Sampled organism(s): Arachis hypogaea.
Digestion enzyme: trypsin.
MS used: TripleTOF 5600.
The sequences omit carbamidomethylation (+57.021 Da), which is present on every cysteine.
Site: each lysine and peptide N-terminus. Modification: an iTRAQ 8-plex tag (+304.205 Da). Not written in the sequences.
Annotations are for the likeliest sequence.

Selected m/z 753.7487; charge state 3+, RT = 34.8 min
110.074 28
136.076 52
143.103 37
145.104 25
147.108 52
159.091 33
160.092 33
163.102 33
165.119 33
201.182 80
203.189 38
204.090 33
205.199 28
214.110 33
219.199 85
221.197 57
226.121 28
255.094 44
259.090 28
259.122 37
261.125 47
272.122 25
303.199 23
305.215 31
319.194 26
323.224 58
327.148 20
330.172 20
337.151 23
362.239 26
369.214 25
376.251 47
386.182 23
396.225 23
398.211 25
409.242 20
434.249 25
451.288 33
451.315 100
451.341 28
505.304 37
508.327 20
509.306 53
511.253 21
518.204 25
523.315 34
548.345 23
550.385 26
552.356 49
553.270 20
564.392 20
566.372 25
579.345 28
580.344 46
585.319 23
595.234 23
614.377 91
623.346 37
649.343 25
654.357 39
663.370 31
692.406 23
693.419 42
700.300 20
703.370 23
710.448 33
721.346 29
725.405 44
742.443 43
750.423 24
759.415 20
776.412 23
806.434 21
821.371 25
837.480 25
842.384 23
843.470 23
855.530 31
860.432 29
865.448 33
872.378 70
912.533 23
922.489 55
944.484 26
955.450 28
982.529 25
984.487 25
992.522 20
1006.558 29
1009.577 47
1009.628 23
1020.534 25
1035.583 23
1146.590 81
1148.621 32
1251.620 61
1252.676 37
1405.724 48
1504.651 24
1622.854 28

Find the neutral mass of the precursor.
2258.224 Da. Working: subtract the proton mass 1.00728 from the m/z, then multiply by 3.

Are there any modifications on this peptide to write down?
The answer is no.

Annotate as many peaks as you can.
451.315 = y1 +K, 614.377 = y2 +Y, 742.443 = y3 +Q, 855.530 = y4 +I, 912.533 = y5 +G, 505.304 = y6^2+ +P, 362.239 = b1 +G, 509.306 = b2 +F, 580.344 = b3 +A, 693.419 = b4 +I, 725.405 = y3-NH3, 552.356 = a3, 136.076 = Imm-Y, 305.215 = whole tag

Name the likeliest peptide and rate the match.
GFAIGNGLTDPGIQYK
Posterior probability: 99%
Could also be: nothing close

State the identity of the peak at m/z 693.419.
m/z 693.419 corresponds to b4, i.e. the first 4 residues (GFAI), charge 1+.